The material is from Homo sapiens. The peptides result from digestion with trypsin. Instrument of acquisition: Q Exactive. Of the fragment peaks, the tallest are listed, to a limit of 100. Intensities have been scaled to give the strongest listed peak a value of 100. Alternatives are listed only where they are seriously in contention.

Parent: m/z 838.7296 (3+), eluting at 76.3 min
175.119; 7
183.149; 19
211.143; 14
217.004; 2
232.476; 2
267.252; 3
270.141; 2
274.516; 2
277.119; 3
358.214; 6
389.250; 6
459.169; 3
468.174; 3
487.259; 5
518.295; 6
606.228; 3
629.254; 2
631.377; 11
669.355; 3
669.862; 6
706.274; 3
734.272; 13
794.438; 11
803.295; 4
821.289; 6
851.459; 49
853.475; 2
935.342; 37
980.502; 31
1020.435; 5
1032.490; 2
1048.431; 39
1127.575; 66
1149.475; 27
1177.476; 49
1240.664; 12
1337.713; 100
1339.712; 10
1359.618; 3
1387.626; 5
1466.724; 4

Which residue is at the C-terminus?
It is arginine (R).

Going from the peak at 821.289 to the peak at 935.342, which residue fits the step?
Gap 114.053: asparagine (N), residue mass 114.043.

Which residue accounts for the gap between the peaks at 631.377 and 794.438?
Delta = 163.061; match: tyrosine (Y) (residue mass 163.063).

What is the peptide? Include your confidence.
RQC[+57.0215]C[+57.0215]ESNLEPLFEGYIETLR (99%)

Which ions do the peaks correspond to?
175.119,y1+
389.250,y3+
518.295,y4+
631.377,y5+
794.438,y6+
851.459,y7+
980.502,y8+
1127.575,y9+
1240.664,y10+
1337.713,y11+
669.355,y11++
1466.724,y12+
734.272,b5+
821.289,b6+
935.342,b7+
468.174,b7++
1048.431,b8+
1177.476,b9+
1387.626,b11+
803.295,b6-H2O+
459.169,b7-H2O++
629.254,b10-NH3++
706.274,a5+
1020.435,a8+
1149.475,a9+
1359.618,a11+
183.149,internal PL-CO
211.143,internal PL
277.119,internal FE
358.214,internal PLF
487.259,internal EPLF

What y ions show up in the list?
y1, y3, y4, y5, y6, y7, y8, y9, y10, y11 and y12.